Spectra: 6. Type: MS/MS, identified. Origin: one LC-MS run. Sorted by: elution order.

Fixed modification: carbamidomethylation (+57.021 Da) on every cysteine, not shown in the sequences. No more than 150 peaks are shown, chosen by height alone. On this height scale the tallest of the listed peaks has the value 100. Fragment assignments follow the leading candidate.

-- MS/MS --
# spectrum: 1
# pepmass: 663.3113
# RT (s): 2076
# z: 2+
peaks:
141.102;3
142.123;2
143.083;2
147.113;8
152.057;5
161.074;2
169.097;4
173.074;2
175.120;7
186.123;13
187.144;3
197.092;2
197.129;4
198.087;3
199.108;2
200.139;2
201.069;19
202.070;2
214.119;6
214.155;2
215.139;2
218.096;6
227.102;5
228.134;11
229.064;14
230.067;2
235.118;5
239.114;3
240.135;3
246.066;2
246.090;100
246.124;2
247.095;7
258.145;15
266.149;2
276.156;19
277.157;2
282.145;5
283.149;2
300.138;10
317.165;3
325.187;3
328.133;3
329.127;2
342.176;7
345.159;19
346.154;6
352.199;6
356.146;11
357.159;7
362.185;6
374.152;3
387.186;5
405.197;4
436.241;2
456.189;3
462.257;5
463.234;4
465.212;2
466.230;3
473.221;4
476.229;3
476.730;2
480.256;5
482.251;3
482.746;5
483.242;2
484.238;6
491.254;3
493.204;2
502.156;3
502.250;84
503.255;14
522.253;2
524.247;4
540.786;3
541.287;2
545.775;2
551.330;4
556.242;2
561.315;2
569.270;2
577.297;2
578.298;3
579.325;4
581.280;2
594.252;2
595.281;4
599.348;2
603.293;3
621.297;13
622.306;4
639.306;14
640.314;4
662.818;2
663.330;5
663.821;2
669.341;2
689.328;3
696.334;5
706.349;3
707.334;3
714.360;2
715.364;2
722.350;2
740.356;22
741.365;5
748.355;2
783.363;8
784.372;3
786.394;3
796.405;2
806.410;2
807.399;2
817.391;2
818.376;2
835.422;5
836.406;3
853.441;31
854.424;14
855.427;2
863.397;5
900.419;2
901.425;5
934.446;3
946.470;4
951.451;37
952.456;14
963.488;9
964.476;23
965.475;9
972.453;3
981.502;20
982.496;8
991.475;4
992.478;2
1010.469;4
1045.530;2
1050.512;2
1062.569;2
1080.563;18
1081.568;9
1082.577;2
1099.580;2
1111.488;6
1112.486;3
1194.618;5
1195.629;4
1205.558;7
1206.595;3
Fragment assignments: 175.120 y1, 524.247 y4, 595.281 y5, 696.334 y6, 783.363 y7, 951.451 y9, 476.229 y9²⁺, 1111.488 y10, 556.242 y10²⁺, 215.139 b2, 836.406 y8-H2O, 197.129 b2-H2O, 357.159 b3-H2O, 187.144 a2, 476.730 y9²⁺+i, 784.372 y7+i, 952.456 y9+i, 1112.486 y10+i
Proposed peptides:
* LTCPASTAYGER (very likely)
PTMs: only the fixed ones; Chemical formula: C55H88N16O20S; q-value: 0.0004; Protein: Peptidyl-prolyl cis-trans isomerase (Rmet_5623, Q1LBJ4); Protein's organism: Cupriavidus metallidurans

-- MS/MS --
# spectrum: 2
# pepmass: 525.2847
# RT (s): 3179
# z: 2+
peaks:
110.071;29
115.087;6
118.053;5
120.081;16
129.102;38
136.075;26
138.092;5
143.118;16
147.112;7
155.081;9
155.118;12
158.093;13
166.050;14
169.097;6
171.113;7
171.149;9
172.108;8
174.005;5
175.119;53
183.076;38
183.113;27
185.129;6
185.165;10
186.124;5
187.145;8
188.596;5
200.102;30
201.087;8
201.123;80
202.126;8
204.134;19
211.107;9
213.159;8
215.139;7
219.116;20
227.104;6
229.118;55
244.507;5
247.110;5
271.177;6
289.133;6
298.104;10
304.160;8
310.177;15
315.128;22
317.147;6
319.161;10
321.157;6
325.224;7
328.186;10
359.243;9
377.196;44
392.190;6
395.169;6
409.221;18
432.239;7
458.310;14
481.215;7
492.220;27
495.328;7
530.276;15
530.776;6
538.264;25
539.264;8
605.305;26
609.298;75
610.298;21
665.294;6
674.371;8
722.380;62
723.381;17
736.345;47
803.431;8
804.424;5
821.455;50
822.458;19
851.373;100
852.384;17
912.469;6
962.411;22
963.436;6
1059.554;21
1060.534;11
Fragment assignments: 175.119 y1, 409.221 y3, 538.264 y4, 609.298 y5, 722.380 y6, 821.455 y7, 229.118 b2, 328.186 b3, 158.093 y1-NH3, 321.157 y2-NH3, 392.190 y3-NH3, 803.431 y7-H2O, 804.424 y7-NH3, 211.107 b2-H2O, 310.177 b3-H2O, 201.123 a2, 136.075 imm. Y, 202.126 a2+i, 539.264 y4+i, 610.298 y5+i, 723.381 y6+i, 822.458 y7+i
Proposed peptides:
* EVVLAEAYR (near certain)
PTMs: none; Chemical formula: C47H76N12O15; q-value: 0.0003; Protein: Protein HflC (hflC, Q1LLJ9); Protein's organism: Cupriavidus metallidurans
Likely also present: AQDMLDAMR [z=2] - 200.102 b2, 315.128 b3, 377.196 y3, 492.220 y4, 605.305 y5, 736.345 y6, 851.373 y7

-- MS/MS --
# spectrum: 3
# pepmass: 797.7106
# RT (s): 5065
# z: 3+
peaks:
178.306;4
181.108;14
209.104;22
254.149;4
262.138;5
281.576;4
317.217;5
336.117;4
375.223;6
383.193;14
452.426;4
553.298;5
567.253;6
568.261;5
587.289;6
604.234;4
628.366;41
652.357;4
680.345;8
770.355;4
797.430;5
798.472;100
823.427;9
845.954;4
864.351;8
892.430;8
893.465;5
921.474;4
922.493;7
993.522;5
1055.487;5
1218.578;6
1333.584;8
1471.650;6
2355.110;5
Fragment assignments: 317.217 y3, 892.430 y7, 1055.487 y8, 1218.578 y9, 1333.584 y10, 209.104 b2, 567.253 b6, 680.345 b7, 921.474 b9, 587.289 b11²⁺, 181.108 a2
Proposed peptides:
* HAAESALLQHDYYTCWQGLK (very likely)
PTMs: only the fixed ones; Chemical formula: C107H155N29O32S; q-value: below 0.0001; Protein: Homogentisate 1,2-dioxygenase (hmgA, Q1LF37); Protein's organism: Cupriavidus metallidurans

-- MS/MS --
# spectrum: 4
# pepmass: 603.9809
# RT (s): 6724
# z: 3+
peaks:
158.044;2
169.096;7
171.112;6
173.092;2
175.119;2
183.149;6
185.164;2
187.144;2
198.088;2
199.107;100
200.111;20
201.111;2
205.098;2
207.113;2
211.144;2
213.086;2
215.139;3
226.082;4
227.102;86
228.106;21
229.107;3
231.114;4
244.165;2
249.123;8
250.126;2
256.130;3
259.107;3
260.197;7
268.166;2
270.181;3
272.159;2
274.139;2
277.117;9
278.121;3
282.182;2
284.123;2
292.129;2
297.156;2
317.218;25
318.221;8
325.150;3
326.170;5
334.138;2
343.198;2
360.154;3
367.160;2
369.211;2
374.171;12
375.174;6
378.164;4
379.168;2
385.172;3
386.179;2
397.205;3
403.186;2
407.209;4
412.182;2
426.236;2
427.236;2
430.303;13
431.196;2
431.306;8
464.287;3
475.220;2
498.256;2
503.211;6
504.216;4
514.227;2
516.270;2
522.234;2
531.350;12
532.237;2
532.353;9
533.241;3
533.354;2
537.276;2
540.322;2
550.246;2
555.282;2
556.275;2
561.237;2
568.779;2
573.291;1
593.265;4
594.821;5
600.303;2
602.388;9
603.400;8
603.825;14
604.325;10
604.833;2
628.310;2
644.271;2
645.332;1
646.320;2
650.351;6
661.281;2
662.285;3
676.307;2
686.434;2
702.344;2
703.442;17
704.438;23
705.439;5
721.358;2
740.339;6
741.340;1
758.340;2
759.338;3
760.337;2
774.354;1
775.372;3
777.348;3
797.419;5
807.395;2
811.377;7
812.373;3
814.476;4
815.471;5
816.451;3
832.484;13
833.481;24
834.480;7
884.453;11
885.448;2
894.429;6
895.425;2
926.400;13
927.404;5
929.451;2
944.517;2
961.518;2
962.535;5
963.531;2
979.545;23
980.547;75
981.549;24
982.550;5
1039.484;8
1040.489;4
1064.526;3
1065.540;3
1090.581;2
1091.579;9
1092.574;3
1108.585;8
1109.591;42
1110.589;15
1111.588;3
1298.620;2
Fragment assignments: 175.119 y1, 807.395 y7, 894.429 y8, 1064.526 y10, 1298.620 y12, 171.112 b2, 270.181 b3, 895.425 y8+i
Proposed peptides:
* AVVLESFGLSGFGYHAR (very likely)
PTMs: none; Chemical formula: C84H124N22O23; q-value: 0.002; Protein: Glutamate carboxypeptidase, metallopeptidase (Rmet_4870, Q1LDP4); Protein's organism: Cupriavidus metallidurans

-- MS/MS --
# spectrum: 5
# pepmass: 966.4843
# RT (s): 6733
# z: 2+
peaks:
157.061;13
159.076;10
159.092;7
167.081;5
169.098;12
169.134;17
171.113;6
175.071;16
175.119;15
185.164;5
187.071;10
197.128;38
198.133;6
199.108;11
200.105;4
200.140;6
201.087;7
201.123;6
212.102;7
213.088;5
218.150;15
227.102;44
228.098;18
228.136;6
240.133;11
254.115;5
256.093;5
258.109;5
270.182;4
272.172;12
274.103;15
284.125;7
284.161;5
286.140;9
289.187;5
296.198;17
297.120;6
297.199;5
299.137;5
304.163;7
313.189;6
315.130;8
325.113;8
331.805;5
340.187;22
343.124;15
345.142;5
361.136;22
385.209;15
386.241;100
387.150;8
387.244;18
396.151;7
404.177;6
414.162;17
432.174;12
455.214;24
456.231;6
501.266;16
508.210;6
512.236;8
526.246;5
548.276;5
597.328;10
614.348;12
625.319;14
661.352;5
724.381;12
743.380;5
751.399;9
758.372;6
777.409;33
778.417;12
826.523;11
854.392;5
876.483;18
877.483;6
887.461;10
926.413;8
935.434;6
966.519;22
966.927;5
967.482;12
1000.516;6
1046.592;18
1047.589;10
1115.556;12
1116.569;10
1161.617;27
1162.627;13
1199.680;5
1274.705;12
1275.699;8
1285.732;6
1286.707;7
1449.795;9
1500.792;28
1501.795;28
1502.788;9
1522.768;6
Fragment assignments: 218.150 y2, 289.187 y3, 386.241 y4, 501.266 y5, 614.348 y6, 777.409 y7, 876.483 y8, 1046.592 y10, 1161.617 y11, 1274.705 y12, 1500.792 y14, 175.071 b2, 361.136 b4, 432.174 b5, 200.140 y2-H2O, 201.123 y2-NH3, 597.328 y6-NH3, 157.061 b2-H2O, 228.098 b3-H2O, 343.124 b4-H2O, 414.162 b5-H2O, 404.177 a5, 240.133 internal PAA, 256.093 internal SAD-H2O, 258.109 internal ADA, 270.182 internal GLV, 274.103 internal SAD, 284.125 internal DAP, 286.140 internal IDG, 340.187 internal PEI, 345.142 internal SADA, 385.209 internal DGLV, 455.214 internal PEID, 512.236 internal PEIDG, 625.319 internal PEIDGL, 387.244 y4+i, 778.417 y7+i, 877.483 y8+i, 1047.589 y10+i, 1162.627 y11+i, 1275.699 y12+i, 1501.795 y14+i, 1502.788 y14+2i
Proposed peptides:
* SSADAPEIDGLVYIDPAAK (near certain)
PTMs: none; Chemical formula: C85H134N20O31; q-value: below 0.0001; Protein: Ribosomal protein uS12 methylthiotransferase RimO (rimO, Q1LNN2); Protein's organism: Cupriavidus metallidurans

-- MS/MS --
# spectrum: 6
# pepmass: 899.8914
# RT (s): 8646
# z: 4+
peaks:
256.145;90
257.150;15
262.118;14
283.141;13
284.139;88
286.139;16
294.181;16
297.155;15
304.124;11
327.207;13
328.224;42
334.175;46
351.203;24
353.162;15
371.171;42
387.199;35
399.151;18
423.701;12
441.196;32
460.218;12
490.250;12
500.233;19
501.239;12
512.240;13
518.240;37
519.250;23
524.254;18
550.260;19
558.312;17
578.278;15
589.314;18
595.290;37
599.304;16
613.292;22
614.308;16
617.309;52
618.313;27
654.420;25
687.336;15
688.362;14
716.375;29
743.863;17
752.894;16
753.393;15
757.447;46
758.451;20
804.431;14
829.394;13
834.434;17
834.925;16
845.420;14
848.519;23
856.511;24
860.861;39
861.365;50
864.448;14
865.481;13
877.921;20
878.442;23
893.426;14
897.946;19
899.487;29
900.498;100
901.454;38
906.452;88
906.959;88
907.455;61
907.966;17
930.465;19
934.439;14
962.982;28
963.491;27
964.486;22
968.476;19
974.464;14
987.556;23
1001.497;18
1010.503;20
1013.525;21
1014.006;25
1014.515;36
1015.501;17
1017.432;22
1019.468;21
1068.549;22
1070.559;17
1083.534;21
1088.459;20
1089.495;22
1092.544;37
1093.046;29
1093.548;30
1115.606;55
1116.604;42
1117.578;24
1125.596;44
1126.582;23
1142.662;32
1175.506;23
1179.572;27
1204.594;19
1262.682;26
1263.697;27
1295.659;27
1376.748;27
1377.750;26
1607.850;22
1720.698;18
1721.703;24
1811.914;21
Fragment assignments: 387.199 y3, 524.254 y4, 595.290 y5, 1017.432 y8, 1088.459 y9, 1175.506 y10, 1720.698 y15, 860.861 y15²⁺, 328.224 b3, 578.278 y5-NH3, 861.365 y15²⁺+i, 1721.703 y15+i
Proposed peptides:
* TILMPDLDATCSLDLGCPADDFSAFCDAHPDR (very likely)
PTMs: only the fixed ones; Chemical formula: C151H230N40O54S4; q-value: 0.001; Protein: Quinolinate synthase (nadA, Q1LJC9); Protein's organism: Cupriavidus metallidurans

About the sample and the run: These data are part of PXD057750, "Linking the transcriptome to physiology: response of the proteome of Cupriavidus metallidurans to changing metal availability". The sample originates from Cupriavidus metallidurans CH34. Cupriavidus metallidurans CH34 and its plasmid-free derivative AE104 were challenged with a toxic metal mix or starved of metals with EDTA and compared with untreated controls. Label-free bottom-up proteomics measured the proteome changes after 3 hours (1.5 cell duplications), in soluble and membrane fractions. Sample details: medium: Tris-buffered mineral salt medium with sodium gluconate. Protease: trypsin. Acquisition details: instrument Orbitrap Exploris 480, fragmentation HCD.